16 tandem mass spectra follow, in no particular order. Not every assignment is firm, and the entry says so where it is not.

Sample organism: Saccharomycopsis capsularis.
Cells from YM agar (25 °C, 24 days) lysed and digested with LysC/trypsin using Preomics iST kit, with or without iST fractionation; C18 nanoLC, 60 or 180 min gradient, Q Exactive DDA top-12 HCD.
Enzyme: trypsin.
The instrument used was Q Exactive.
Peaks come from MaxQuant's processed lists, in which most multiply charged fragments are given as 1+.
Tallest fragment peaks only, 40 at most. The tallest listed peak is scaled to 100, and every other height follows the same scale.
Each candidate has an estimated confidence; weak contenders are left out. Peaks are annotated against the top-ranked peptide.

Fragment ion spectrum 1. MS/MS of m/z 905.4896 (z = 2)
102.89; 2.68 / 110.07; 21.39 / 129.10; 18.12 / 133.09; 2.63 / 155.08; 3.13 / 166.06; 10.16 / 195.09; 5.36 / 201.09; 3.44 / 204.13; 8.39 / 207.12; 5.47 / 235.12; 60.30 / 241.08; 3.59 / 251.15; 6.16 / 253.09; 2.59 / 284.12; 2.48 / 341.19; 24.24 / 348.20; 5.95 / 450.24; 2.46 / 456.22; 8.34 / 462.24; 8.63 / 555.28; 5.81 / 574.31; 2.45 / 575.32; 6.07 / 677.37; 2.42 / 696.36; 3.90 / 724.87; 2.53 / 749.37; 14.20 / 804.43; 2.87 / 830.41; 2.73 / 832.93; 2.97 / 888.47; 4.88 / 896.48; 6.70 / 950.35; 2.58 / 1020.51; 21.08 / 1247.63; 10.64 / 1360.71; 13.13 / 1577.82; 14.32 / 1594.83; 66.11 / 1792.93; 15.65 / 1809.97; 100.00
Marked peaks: none
Best candidate: unknown

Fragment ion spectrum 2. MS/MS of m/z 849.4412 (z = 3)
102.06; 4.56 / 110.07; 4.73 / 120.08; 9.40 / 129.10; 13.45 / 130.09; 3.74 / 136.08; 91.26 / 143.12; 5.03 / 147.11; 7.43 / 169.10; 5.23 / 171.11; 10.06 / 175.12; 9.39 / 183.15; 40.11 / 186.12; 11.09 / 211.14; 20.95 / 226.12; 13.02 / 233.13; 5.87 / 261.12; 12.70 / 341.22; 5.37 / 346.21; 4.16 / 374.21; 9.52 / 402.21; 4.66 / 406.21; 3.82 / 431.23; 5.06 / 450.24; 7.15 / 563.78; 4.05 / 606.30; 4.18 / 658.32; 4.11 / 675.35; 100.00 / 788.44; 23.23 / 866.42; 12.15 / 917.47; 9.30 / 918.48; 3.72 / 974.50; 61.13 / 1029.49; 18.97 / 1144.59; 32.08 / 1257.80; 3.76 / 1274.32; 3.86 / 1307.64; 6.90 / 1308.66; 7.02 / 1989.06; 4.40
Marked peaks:
m/z 175.12: y1 +R
m/z 450.24: y4 +GFA
m/z 675.35: y6 +PQ
m/z 788.44: y7 +L
m/z 974.50: y9 +GE
m/z 1144.59: y11 +GL
m/z 406.21: b3 +YGK(cam)
m/z 1029.49: b8
m/z 563.78: b9(2+) +P
m/z 658.32: y6-NH3
m/z 143.12: internal GL-CO
m/z 171.11: internal GL
m/z 183.15: internal PL-CO
m/z 211.14: internal PL
m/z 226.12: internal PQ
m/z 233.13: internal PY-CO
m/z 261.12: internal PY
m/z 374.21: internal PYI
m/z 431.23: internal PLYG
m/z 102.06: imm(E)
m/z 120.08: imm(F)
m/z 136.08: imm(Y)
Best candidate: YGK(cam)SPYIYPLYGLGELPQGFAR
Match confidence: 0.40
Other contenders: -

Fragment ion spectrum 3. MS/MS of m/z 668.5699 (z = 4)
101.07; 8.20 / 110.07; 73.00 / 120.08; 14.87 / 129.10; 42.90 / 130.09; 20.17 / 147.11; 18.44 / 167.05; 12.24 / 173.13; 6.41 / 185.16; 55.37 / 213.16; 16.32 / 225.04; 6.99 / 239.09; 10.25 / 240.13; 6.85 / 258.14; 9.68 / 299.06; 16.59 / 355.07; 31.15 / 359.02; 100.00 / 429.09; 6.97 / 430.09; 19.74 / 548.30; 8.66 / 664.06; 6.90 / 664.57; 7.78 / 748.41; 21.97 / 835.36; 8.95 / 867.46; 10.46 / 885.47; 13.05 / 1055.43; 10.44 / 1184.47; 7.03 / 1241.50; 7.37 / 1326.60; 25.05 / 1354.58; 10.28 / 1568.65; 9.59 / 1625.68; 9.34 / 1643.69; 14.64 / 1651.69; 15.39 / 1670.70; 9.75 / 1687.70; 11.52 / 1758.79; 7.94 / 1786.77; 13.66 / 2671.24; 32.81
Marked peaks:
m/z 147.11: y1 +K
m/z 548.30: y5
m/z 748.41: y7 +SI
m/z 885.47: y8 +H
m/z 213.16: b2 +VI
m/z 1055.43: b9
m/z 1184.47: b10 +E
m/z 1241.50: b11 +G
m/z 1354.58: b12 +L
m/z 1687.70: b15 +MTT
m/z 1786.77: b16 +V
m/z 129.10: y1-H2O
m/z 130.09: y1-NH3
m/z 258.14: y2-NH3
m/z 867.46: y8-H2O
m/z 1568.65: b14-H2O
m/z 1670.70: b15-NH3
m/z 185.16: a2
m/z 1758.79: a16
m/z 664.06: prec-H2O(4+)
m/z 2671.24: prec
m/z 101.07: imm(Q)
m/z 110.07: imm(H)
m/z 120.08: imm(F)
Best candidate: VINDEFGIEEGLMTTVHSITATQK and a calcium ion in place of two protons (+37.947 Da), position not fixed by the fragments
Match confidence: 0.40
Other contenders: -

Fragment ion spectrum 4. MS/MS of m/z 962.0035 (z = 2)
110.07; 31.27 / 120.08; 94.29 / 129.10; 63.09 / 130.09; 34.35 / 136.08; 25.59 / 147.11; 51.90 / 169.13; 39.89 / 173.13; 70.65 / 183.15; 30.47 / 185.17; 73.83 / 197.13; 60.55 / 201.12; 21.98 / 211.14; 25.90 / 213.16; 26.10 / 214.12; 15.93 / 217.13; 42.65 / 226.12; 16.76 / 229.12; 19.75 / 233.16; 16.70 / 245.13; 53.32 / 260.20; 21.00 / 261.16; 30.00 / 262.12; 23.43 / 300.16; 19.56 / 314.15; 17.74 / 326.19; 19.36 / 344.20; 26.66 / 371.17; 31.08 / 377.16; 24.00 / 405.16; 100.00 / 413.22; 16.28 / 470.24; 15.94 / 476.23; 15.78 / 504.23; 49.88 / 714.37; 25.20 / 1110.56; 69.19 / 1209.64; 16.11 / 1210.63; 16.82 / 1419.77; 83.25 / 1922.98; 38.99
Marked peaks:
m/z 147.11: y1 +K
m/z 1110.56: y10
m/z 1209.64: y11 +V
m/z 1419.77: y13 +PI
m/z 197.13: b2 +VP
m/z 344.20: b3 +F
m/z 504.23: b4 +C(cam)
m/z 714.37: b6 +PI
m/z 129.10: y1-H2O
m/z 130.09: y1-NH3
m/z 326.19: b3-H2O
m/z 169.13: a2
m/z 476.23: a4
m/z 371.17: internal C(cam)PI
m/z 405.16: internal PFC(cam)
m/z 470.24: internal C(cam)PIV
m/z 120.08: imm(F)
Best candidate: VPFC(cam)PIVGSEIFSTE(me)VK
Match confidence: 0.15
Other contenders: VPFC(cam)PIVGSE(me)IFSTEVK (0.10)
Localization is not certain.

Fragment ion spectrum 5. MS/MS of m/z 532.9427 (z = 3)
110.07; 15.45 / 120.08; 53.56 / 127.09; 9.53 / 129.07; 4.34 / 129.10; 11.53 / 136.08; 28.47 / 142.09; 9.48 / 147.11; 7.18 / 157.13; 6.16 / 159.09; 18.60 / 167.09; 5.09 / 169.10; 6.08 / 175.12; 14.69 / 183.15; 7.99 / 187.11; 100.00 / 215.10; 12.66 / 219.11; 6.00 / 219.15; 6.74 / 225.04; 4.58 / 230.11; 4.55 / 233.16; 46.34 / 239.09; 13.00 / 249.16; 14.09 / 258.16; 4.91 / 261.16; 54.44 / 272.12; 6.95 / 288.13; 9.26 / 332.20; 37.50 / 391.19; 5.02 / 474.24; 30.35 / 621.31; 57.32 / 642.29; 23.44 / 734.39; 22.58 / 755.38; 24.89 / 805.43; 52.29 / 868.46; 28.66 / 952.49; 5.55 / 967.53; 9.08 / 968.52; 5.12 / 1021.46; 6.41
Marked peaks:
m/z 175.12: y1 +R
m/z 391.19: y3 +SE
m/z 642.29: y5 +GH(cam)
m/z 755.38: y6 +L
m/z 868.46: y7 +I
m/z 967.53: y8 +V
m/z 215.10: b2 +DV
m/z 272.12: b3 +G
m/z 187.11: a2
m/z 230.11: internal GAT
m/z 110.07: imm(H)
m/z 159.09: imm(W)
Best candidate: DVGATWVILGH(cam)SER
Match confidence: 0.70
Other contenders: -

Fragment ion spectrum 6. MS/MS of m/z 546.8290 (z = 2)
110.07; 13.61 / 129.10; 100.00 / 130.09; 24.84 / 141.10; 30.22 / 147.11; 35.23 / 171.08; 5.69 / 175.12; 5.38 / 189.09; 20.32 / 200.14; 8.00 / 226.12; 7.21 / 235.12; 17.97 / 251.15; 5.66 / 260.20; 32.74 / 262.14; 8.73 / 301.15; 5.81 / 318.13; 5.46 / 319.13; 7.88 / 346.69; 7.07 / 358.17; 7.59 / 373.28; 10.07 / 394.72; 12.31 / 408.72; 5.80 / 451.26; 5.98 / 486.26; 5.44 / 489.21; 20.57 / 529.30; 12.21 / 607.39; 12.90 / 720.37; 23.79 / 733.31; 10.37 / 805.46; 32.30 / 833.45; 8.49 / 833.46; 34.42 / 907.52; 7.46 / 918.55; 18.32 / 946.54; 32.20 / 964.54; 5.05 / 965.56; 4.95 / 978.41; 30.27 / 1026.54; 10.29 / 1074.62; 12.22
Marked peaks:
m/z 147.11: y1 +K
m/z 260.20: y2 +L
m/z 373.28: y3 +L
m/z 607.39: y5 +PH
m/z 964.54: y8 +GDK(cam)
m/z 301.15: b3 +KGD
m/z 486.26: b4 +K(cam)
m/z 720.37: b6 +PH
m/z 833.46: b7 +L
m/z 946.54: b8 +L
m/z 129.10: y1-H2O
m/z 130.09: y1-NH3
m/z 408.72: b7-NH3(2+)
m/z 805.46: a7
m/z 918.55: a8
m/z 110.07: imm(H)
Best candidate: KGDK(cam)PHLLK
Match confidence: 0.65
Other contenders: K(cam)GDKPHLLK (0.05)
Localization is not certain.

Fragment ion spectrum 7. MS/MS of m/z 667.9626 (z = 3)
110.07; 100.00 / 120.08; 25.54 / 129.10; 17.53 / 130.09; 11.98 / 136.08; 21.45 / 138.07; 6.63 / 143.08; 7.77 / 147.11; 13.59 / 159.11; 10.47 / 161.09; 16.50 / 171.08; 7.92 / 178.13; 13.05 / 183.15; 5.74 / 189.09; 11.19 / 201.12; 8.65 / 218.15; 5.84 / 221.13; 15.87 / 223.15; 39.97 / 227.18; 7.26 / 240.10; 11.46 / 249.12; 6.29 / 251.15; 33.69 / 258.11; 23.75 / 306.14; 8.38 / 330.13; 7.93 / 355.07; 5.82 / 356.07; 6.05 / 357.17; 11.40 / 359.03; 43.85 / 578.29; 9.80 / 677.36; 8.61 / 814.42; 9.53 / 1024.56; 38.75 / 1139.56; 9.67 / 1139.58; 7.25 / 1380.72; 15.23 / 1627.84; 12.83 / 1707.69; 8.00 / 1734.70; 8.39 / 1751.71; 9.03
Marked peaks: none
Best candidate: no peptide assigned

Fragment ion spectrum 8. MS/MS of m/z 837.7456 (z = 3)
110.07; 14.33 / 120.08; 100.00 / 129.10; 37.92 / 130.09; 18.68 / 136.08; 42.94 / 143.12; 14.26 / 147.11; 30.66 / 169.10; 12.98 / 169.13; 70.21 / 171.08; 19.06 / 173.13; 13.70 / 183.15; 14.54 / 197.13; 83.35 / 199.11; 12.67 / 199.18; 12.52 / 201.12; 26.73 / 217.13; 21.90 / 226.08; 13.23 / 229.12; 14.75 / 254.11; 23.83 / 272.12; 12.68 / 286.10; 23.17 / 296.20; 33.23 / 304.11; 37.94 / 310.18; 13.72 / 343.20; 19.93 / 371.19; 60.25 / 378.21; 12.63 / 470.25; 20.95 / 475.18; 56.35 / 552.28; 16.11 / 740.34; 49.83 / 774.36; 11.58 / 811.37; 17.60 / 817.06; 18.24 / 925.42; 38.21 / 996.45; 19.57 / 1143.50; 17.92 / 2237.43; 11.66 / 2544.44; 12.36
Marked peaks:
m/z 147.11: y1 +K
m/z 310.18: y2 +Y
m/z 552.28: y4 +NQ
m/z 740.34: y6 +GM
m/z 811.37: y7 +A
m/z 925.42: y8 +N
m/z 996.45: y9 +A
m/z 272.12: b3 +SSP
m/z 371.19: b4 +V
m/z 470.25: b5 +V
m/z 129.10: y1-H2O
m/z 130.09: y1-NH3
m/z 254.11: b3-H2O
m/z 343.20: a4
m/z 169.13: internal PV-CO
m/z 197.13: internal PV
m/z 199.11: internal PT
m/z 296.20: internal PVV
m/z 475.18: internal PFDD
m/z 120.08: imm(F)
m/z 136.08: imm(Y)
Best candidate: SSPVVPFDDPTLLFANAGMNQYK
Match confidence: 0.90
Other contenders: -
Modifications: none | Monoisotopic mass: 2510.2152 Da | Precursor mass error: -0.1 ppm

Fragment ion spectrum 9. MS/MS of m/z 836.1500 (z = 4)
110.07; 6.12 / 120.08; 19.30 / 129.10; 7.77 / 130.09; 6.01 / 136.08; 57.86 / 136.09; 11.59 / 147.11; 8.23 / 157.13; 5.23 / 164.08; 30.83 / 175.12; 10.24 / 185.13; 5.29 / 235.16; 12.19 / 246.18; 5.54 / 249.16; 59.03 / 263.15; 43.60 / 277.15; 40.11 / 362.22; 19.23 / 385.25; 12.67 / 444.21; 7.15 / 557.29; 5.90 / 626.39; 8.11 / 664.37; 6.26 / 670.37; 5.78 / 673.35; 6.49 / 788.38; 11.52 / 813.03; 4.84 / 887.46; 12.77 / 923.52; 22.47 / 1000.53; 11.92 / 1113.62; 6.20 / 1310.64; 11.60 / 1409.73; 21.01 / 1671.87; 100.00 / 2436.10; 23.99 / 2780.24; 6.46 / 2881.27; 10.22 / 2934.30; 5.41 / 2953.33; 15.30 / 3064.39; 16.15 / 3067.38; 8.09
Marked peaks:
m/z 175.12: y1 +R
m/z 385.25: y3 +PI
m/z 626.39: y5 +QL
m/z 923.52: y8 +PAE
m/z 2436.10: y21
m/z 2780.24: y24 +SEQ
m/z 2881.27: y25 +T
m/z 277.15: b2 +YL
m/z 2934.30: y26-H2O
m/z 249.16: a2
m/z 157.13: internal IA-CO
m/z 185.13: internal IA
m/z 110.07: imm(H)
m/z 120.08: imm(F)
m/z 136.08: imm(Y)
Best candidate: YLIATSEQPISAYHAGEWFESPAEQLPIR plus a calcium ion in place of two protons (+37.947 Da), site not determined
Match confidence: 0.40
Other contenders: -

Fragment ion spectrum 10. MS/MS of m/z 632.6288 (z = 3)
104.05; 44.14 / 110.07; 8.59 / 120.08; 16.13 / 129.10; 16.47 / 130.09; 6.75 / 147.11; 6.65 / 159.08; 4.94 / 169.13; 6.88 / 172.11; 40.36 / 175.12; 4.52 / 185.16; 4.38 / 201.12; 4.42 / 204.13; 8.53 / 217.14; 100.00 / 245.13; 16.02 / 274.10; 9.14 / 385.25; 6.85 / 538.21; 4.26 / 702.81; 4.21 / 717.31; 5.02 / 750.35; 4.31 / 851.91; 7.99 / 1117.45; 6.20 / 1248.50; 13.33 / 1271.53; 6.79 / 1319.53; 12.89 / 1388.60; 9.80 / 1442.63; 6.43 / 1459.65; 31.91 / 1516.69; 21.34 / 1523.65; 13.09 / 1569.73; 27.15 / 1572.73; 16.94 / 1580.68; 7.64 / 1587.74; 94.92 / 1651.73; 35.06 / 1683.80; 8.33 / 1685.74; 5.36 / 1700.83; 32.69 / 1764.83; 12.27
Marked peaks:
m/z 147.11: y1 +K
m/z 204.13: y2 +G
m/z 1580.68: y14
m/z 1651.73: y15 +A
m/z 1764.83: y16 +L
m/z 245.13: b2 +ML
m/z 1248.50: b11
m/z 1319.53: b12 +A
m/z 129.10: y1-H2O
m/z 130.09: y1-NH3
m/z 1587.74: y15-CH4SO
m/z 1700.83: y16-CH4SO
m/z 217.14: a2
m/z 159.08: internal AS
m/z 104.05: imm(M)
m/z 120.08: imm(F)
Best candidate: MLASNFFAQAEALM(ox)LGK with a calcium ion in place of two protons (+37.947 Da) (unlocalised)
Match confidence: 0.40
Other contenders: -

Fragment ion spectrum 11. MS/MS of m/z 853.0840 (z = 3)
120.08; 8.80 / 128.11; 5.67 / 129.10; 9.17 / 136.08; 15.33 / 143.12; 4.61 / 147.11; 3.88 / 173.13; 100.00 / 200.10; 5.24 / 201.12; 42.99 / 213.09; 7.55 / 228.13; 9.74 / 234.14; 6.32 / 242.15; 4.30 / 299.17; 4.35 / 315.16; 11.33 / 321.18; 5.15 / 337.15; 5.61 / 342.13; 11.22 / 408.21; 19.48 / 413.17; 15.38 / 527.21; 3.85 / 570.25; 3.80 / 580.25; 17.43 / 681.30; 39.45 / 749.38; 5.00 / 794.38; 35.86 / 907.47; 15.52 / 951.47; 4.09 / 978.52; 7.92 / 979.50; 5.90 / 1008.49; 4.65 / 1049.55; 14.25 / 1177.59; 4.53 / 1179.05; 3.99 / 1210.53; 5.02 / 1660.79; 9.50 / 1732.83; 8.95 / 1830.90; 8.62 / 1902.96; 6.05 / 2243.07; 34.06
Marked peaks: none
Best candidate: no confident match

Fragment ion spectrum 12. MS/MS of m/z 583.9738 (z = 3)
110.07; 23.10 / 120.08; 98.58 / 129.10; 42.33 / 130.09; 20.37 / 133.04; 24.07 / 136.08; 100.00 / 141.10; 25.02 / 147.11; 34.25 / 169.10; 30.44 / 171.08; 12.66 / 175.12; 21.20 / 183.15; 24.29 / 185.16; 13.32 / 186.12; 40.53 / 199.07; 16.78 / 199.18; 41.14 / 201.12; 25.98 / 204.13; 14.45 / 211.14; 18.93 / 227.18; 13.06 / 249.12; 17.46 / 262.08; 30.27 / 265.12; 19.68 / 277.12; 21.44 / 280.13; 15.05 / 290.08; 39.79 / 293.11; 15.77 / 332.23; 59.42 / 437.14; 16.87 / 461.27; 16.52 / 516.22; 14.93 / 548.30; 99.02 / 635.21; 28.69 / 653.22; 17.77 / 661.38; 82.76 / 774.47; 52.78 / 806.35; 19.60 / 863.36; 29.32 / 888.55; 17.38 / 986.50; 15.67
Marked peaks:
m/z 147.11: y1 +K
m/z 332.23: y2 +K(cam)
m/z 461.27: y3 +E
m/z 548.30: y4 +S
m/z 661.38: y5 +L
m/z 774.47: y6 +L
m/z 290.08: b2 +C(cam)E
m/z 437.14: b3 +F
m/z 653.22: b5 +ES
m/z 863.36: b7 +PL
m/z 129.10: y1-H2O
m/z 130.09: y1-NH3
m/z 635.21: b5-H2O
m/z 133.04: a1
m/z 262.08: a2
m/z 183.15: internal PL-CO
m/z 199.18: internal LL-CO
m/z 201.12: internal LS
m/z 211.14: internal PL
m/z 227.18: internal LL
m/z 249.12: internal EF-CO
m/z 277.12: internal EF
m/z 120.08: imm(F)
Best candidate: C(cam)EFESPLLLLSEK(cam)K
Match confidence: 0.75
Other contenders: -

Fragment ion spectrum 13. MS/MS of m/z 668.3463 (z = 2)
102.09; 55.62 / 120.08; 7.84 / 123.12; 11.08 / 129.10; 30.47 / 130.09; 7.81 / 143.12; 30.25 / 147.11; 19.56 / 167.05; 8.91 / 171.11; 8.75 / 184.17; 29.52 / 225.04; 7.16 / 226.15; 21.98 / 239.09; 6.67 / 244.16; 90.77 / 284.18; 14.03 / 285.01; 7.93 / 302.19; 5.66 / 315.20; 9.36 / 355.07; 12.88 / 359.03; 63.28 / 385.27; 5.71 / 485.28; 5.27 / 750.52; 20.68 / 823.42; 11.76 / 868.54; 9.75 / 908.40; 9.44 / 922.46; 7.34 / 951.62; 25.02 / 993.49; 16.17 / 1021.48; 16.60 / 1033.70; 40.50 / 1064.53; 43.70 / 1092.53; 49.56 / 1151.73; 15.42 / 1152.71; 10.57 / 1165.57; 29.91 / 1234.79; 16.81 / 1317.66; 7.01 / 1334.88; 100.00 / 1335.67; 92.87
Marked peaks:
m/z 147.11: y1 +K
m/z 244.16: y2 +P
m/z 315.20: y3 +A
m/z 485.28: b4
m/z 1021.48: b9
m/z 1092.53: b10 +A
m/z 129.10: y1-H2O
m/z 130.09: y1-NH3
m/z 226.15: y2-H2O
m/z 993.49: a9
m/z 1064.53: a10
m/z 1335.67: prec
Best candidate: IRNTC(cam)VYGGAPK
Match confidence: 0.85
Other contenders: -
Modifications: carbamidomethylation on C5 | Monoisotopic mass: 1334.6765 Da | Precursor mass error: +1.2 ppm

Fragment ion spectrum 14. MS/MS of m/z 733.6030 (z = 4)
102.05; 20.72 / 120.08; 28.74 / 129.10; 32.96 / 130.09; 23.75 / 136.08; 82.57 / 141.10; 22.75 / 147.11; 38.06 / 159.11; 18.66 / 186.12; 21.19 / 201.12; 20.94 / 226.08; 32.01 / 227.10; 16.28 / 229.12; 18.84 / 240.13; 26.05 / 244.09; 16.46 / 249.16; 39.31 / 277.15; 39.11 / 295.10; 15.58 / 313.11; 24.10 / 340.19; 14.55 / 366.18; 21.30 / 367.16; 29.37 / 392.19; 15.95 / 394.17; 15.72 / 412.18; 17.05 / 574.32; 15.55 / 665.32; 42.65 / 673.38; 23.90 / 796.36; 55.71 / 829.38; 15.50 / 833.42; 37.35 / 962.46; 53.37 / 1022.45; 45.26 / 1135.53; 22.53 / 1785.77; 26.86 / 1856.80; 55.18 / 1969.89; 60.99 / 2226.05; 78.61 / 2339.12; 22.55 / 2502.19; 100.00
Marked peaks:
m/z 147.11: y1 +K
m/z 392.19: y3 +NM
m/z 1785.77: y14
m/z 1856.80: y15 +A
m/z 1969.89: y16 +L
m/z 2226.05: y18 +AK(cam)
m/z 2339.12: y19 +L
m/z 2502.19: y20 +Y
m/z 244.09: b2 +EN
m/z 129.10: y1-H2O
m/z 130.09: y1-NH3
m/z 226.08: b2-H2O
m/z 313.11: b3-H2O
m/z 412.18: b4-H2O
m/z 102.05: a1
m/z 201.12: internal VE-CO
m/z 229.12: internal VE
m/z 249.16: internal YL-CO
m/z 277.15: internal YL
m/z 136.08: imm(Y)
Best candidate: ENSVYLAK(cam)LAEQAERYEEMVENMK
Match confidence: 0.30
Other contenders: -

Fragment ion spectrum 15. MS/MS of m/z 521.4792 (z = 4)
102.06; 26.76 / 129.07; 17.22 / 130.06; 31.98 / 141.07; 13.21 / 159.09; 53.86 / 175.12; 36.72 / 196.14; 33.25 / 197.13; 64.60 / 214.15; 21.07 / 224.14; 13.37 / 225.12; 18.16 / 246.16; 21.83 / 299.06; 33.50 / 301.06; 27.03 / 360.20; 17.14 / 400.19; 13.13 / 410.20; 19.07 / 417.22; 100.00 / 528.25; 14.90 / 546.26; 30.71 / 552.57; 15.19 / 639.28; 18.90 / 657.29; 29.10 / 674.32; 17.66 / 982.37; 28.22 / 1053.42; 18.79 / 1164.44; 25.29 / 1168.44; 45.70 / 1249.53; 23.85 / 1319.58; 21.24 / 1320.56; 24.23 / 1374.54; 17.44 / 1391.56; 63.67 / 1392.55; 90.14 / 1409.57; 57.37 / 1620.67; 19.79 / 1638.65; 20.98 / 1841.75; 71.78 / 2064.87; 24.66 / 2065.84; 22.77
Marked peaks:
m/z 175.12: y1 +R
m/z 246.16: y2 +A
m/z 360.20: y3 +N
m/z 417.22: y4 +G
m/z 546.26: y5 +E
m/z 674.32: y6 +Q
m/z 1841.75: y16
m/z 1053.42: b9
m/z 1409.57: b12 +QLD
m/z 400.19: y4-NH3
m/z 528.25: y5-H2O
m/z 657.29: y6-NH3
m/z 224.14: b2-H2O
m/z 225.12: b2-NH3
m/z 1164.44: b10-NH3
m/z 1391.56: b12-H2O
m/z 1392.55: b12-NH3
m/z 214.15: a2
m/z 129.07: internal AG
m/z 102.06: imm(E)
m/z 159.09: imm(W)
Best candidate: QLGEWAGLC(cam)QLDQEGNAR and a calcium ion in place of two protons (+37.947 Da), position not fixed by the fragments
Match confidence: 0.40
Other contenders: -

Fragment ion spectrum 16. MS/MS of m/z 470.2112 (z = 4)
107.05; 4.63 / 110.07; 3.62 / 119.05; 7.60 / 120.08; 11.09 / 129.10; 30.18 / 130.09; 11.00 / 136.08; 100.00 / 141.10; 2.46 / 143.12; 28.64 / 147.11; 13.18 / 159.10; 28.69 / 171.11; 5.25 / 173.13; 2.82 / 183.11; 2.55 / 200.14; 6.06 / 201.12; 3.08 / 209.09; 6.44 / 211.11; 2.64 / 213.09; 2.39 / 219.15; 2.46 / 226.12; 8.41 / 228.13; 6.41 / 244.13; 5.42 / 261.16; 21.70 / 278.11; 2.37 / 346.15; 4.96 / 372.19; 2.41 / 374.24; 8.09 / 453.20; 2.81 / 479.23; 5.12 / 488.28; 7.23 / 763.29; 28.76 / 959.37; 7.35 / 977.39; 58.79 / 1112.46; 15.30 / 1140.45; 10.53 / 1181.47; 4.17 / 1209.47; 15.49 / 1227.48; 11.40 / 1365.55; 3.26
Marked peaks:
m/z 147.11: y1 +K
m/z 261.16: y2 +N
m/z 374.24: y3 +I
m/z 488.28: y4 +N
m/z 171.11: b2 +GL
m/z 763.29: b7
m/z 977.39: b9 +VD
m/z 1140.45: b10 +Y
m/z 1227.48: b11 +S
m/z 129.10: y1-H2O
m/z 130.09: y1-NH3
m/z 244.13: y2-NH3
m/z 959.37: b9-H2O
m/z 1209.47: b11-H2O
m/z 143.12: a2
m/z 1112.46: a10
m/z 200.14: internal IN-CO
m/z 213.09: internal PD
m/z 228.13: internal IN
m/z 278.11: internal YN
m/z 136.08: imm(Y)
Best candidate: GLINDPDVDYSYNINK, carrying a calcium ion in place of two protons (+37.947 Da) at an undetermined site
Match confidence: 0.90
Other contenders: -